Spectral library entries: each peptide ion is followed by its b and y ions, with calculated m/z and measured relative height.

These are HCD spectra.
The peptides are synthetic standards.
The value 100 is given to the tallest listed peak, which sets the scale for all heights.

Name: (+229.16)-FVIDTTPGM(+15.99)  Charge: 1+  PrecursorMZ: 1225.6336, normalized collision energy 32
166.0532: 1 <y1>
223.0747: 2 <y2>
320.1275: 13 <y3>
377.2386: 31 <b1>
421.1751: 2 <y4>
476.3070: 52 <b2>
589.3911: 34 <b3>
704.4180: 100 <b4>
805.4657: 53 <b5>
906.5134: 60 <b6>
1060.5876: 4 <b8>

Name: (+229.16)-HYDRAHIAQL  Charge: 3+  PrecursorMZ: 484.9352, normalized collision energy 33
132.1019: 7 <y1>
260.1605: 3 <y2>
367.2291: 2 <b1>
401.2139: 2 <b4²⁺>
436.7325: 2 <b5²⁺>
505.2619: 100 <b6²⁺>
561.8040: 33 <b7²⁺>
597.3225: 47 <b8²⁺>
645.3194: 4 <b3>
661.3518: 16 <b9²⁺>
1009.5165: 2 <b6>

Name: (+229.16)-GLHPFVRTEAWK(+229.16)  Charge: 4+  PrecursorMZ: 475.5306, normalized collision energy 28
269.1710: 14 <b3²⁺>
281.6812: 2 <y2²⁺>
287.1917: 2 <b1>
376.2757: 11 <y1>
400.2757: 24 <b2>
422.9101: 2 <b9³⁺>
446.5891: 1 <b10³⁺>
454.9292: 100 <y9³⁺>
510.2954: 2 <y6²⁺>
537.3347: 35 <b3>
559.8296: 16 <y7²⁺>
562.3550: 4 <y2>
633.3638: 20 <y8²⁺>
633.8615: 13 <b9²⁺>
669.3800: 2 <b10²⁺>
681.8902: 27 <y9²⁺>

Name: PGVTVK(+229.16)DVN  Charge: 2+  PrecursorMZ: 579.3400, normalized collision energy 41
133.0608: 7 <y1>
155.0815: 100 <b2>
254.1499: 25 <b3>
355.1976: 10 <b4>
406.2656: 4 <b6²⁺>
454.2660: 3 <b5>
463.7791: 5 <b7²⁺>
704.4140: 24 <y4>
803.4824: 17 <y5>
904.5301: 26 <y6>
1060.6200: 13 <y8>

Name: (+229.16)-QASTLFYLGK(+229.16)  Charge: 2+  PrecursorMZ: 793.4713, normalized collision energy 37
358.2288: 100 <b1>
376.2757: 48 <y1>
429.2659: 51 <b2>
433.2972: 98 <y2>
516.2979: 44 <b3>
546.3813: 62 <y3>
617.3456: 65 <b4>
709.4446: 58 <y4>
730.4297: 72 <b5>
856.5130: 55 <y5>
877.4981: 75 <b6>
969.5970: 19 <y6>
1040.5614: 46 <b7>
1070.6448: 14 <y7>
1153.6455: 21 <b8>
1157.6768: 20 <y8>
1210.6670: 8 <b9>
1228.7139: 28 <y9>

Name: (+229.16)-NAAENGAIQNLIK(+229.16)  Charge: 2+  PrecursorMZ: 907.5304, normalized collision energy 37
344.2131: 60 <b1>
376.2757: 100 <y1>
415.2502: 53 <b2>
486.2874: 42 <b3>
489.3598: 40 <y2>
602.4438: 19 <y3>
615.3300: 38 <b4>
716.4868: 19 <y4>
729.3729: 15 <b5>
786.3943: 19 <b6>
844.5453: 15 <y5>
857.4315: 36 <b7>
957.6295: 7 <y6>
970.5155: 15 <b8>
1028.6665: 3 <y7>
1085.6880: 15 <y8>
1098.5741: 7 <b9>
1199.7310: 4 <y9>
1212.6171: 8 <b10>
1325.7010: 5 <b11>
1328.7736: 2 <y10>
1399.8107: 2 <y11>
1438.7852: 2 <b12>
1470.8478: 1 <y12>

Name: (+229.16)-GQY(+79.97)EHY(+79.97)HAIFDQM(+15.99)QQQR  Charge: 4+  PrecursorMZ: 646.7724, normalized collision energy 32
175.1190: 26 <y1>
303.1775: 23 <y2>
353.6687: 6 <y5²⁺>
415.2502: 2 <b2>
417.6980: 4 <y6²⁺>
431.2361: 30 <y3>
435.4948: 17 <b7³⁺>
459.1739: 21 <b8³⁺>
462.6943: 7 <b5²⁺>
496.8686: 14 <b9³⁺>
545.8914: 6 <b10³⁺>
559.2947: 56 <y4>
584.2337: 50 <b11³⁺>
626.9199: 11 <b12³⁺>
652.7386: 67 <b7²⁺>
675.9317: 9 <b13³⁺>
688.2572: 100 <b8²⁺>
706.3301: 25 <y5>
744.7992: 61 <b9²⁺>
787.3225: 3 <b4>
818.3334: 15 <b10²⁺>
834.3887: 5 <y6>
875.8469: 44 <b11²⁺>
924.3814: 4 <b5>
939.8762: 18 <b12²⁺>
949.4156: 7 <y7>
1013.3939: 3 <b13²⁺>
1096.4840: 3 <y8>
1167.4111: 3 <b6>

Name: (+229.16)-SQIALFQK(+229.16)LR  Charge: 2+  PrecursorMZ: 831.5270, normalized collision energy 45
175.1190: 50 <y1>
288.2030: 11 <y2>
317.2022: 71 <b1>
445.2608: 100 <b2>
558.3448: 47 <b3>
629.3820: 74 <b4>
645.4609: 7 <y3>
742.4661: 39 <b5>
773.5195: 8 <y4>
889.5345: 15 <b6>
920.5879: 17 <y5>
1017.5930: 14 <b7>
1033.6720: 13 <y6>
1104.7091: 26 <y7>
1217.7931: 13 <y8>
1345.8517: 4 <y9>

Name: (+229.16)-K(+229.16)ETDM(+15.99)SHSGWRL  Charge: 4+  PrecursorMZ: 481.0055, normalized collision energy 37
132.1019: 3 <y1>
288.2030: 3 <y2>
294.2177: 4 <b1²⁺>
358.7390: 7 <b2²⁺>
378.2010: 9 <y6²⁺>
409.2628: 7 <b3²⁺>
421.7170: 2 <y7²⁺>
435.2287: 1 <b7³⁺>
464.2394: 1 <b8³⁺>
466.7763: 100 <b4²⁺>
474.2823: 4 <y3>
531.3038: 26 <y4>
540.2940: 11 <b5²⁺>
583.8100: 7 <b6²⁺>
618.3358: 60 <y5>
755.3947: 5 <y6>
842.4268: 2 <y7>

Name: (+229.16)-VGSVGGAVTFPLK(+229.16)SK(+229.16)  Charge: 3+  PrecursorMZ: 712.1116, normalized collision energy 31
329.2386: 32 <b1>
376.2757: 18 <y1>
386.2601: 8 <b2>
410.7865: 10 <y3²⁺>
463.3078: 29 <y2>
473.2921: 16 <b3>
515.8549: 100 <y5²⁺>
572.3605: 20 <b4>
589.3891: 37 <y6²⁺>
629.3820: 7 <b5>
639.9129: 31 <y7²⁺>
686.4034: 16 <b6>
689.4471: 11 <y8²⁺>
724.9657: 5 <y9²⁺>
757.4406: 39 <b7>
781.9872: 25 <y11²⁺>
820.5657: 12 <y3>
831.5214: 7 <y12²⁺>
836.5135: 25 <b13²⁺>
856.5090: 20 <b8>
903.5481: 37 <y14²⁺>
933.6497: 6 <y4>
957.5566: 23 <b9>
1030.7025: 42 <y5>
1104.6251: 7 <b10>
1177.7709: 5 <y6>

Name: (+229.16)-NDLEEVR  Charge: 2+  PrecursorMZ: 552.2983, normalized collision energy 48
175.1190: 99 <y1>
274.1874: 74 <y2>
344.2131: 17 <b1>
403.2299: 12 <y3>
459.2401: 100 <b2>
532.2725: 3 <y4>
572.3242: 30 <b3>
645.3566: 22 <y5>
701.3668: 38 <b4>
760.3835: 3 <y6>
830.4093: 10 <b5>

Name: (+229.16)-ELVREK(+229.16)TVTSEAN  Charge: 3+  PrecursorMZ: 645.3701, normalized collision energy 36
133.0608: 84 <y1>
204.0979: 26 <y2>
333.1405: 3 <y3>
359.2128: 39 <b1>
364.2368: 16 <b4²⁺>
428.7581: 10 <b5²⁺>
472.2969: 42 <b2>
571.3653: 26 <b3>
657.9109: 13 <b7²⁺>
707.4451: 19 <b8²⁺>
727.4664: 10 <b4>
731.9068: 6 <y11²⁺>
757.9689: 19 <b9²⁺>
788.4488: 42 <y12²⁺>
801.4850: 29 <b10²⁺>
866.0063: 100 <b11²⁺>
901.5248: 23 <b12²⁺>
1207.6367: 6 <y9>

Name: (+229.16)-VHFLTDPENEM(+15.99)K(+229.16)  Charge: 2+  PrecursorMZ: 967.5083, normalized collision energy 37
329.2386: 83 <b1>
376.2757: 25 <y1>
466.2975: 84 <b2>
523.3112: 6 <y2>
613.3660: 58 <b3>
652.3537: 3 <y3>
726.4500: 29 <b4>
766.3967: 4 <y4>
803.3926: 1 <y11²⁺>
827.4977: 12 <b5>
942.5247: 100 <b6>
992.4920: 28 <y6>
1168.6200: 3 <b8>
1208.5667: 3 <y8>
1282.6630: 4 <b9>
1321.6508: 4 <y9>